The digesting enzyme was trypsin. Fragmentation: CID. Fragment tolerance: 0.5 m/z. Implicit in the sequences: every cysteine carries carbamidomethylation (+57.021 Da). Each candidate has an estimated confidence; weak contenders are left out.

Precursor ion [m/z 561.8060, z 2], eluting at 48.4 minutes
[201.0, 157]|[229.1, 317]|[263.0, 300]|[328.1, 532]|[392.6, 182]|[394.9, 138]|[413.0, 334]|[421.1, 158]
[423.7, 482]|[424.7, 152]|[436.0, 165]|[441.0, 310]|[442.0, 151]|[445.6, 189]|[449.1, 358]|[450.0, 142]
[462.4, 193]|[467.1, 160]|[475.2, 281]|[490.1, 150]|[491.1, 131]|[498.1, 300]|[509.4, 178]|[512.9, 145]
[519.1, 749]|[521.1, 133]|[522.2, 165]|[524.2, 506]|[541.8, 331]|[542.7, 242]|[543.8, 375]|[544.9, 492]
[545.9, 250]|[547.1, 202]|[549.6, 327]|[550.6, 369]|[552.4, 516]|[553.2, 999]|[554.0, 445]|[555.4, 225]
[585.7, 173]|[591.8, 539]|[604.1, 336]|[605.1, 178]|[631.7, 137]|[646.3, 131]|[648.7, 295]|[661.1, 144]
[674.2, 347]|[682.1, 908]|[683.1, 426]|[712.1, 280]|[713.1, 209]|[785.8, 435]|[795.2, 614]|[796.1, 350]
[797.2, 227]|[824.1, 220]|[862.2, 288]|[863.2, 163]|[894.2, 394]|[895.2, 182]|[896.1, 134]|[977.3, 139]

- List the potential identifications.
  {"LDVIYGSLDK": 0.98}

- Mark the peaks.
  - 519.1: y5
- 682.1: y6
- 795.2: y7
- 894.2: y8
- 229.1: b2
- 328.1: b3
- 441.0: b4
- 604.1: b5
- 661.1: b6
- 201.0: a2
- 552.4: prec-H2O^2
- 605.1: b5+i
- 683.1: y6+i
- 796.1: y7+i
- 895.2: y8+i